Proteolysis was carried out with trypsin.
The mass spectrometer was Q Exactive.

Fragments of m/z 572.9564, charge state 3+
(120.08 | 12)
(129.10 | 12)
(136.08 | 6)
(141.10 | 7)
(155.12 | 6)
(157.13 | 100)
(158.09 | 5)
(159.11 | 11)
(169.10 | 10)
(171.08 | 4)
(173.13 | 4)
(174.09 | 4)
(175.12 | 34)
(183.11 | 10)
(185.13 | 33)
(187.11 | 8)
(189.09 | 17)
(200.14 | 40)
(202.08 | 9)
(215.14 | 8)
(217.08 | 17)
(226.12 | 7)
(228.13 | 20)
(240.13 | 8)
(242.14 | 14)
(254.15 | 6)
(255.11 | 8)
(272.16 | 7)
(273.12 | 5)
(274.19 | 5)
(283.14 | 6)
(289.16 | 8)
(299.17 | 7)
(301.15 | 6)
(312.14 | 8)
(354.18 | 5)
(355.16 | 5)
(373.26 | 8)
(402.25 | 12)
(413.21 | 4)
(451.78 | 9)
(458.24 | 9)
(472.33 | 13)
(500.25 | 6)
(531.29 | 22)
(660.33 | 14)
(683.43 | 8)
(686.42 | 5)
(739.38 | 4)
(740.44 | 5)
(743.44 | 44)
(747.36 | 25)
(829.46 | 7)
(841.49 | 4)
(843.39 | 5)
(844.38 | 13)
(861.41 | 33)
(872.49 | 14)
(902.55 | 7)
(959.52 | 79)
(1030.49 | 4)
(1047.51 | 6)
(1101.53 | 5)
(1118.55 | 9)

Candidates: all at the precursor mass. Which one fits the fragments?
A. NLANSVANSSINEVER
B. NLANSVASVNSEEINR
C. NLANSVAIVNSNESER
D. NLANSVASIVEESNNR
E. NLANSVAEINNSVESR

B, which is NLANSVASVNSEEINR. Series b and y, matched ions: 7 for A, 13 for B, 7 for C, 8 for D and 7 for E.

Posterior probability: 99%
Fragment matches: y1-NH3 158.09; y1 175.12; a2 200.14; b2 228.13; int ANS-H2O 255.11; int ANS 273.12; int NSV-H2O 283.14; y2 289.16; b3 299.17; int NSV 301.15; y3 402.25; b4 413.21; b5 500.25; y4 531.29; y5 660.33; b8-H2O 739.38; y6 747.36; y7-H2O 843.39; y7-NH3 844.38; y7 861.41; y9-NH3 1030.49; y9 1047.51; y10-NH3 1101.53; y10 1118.55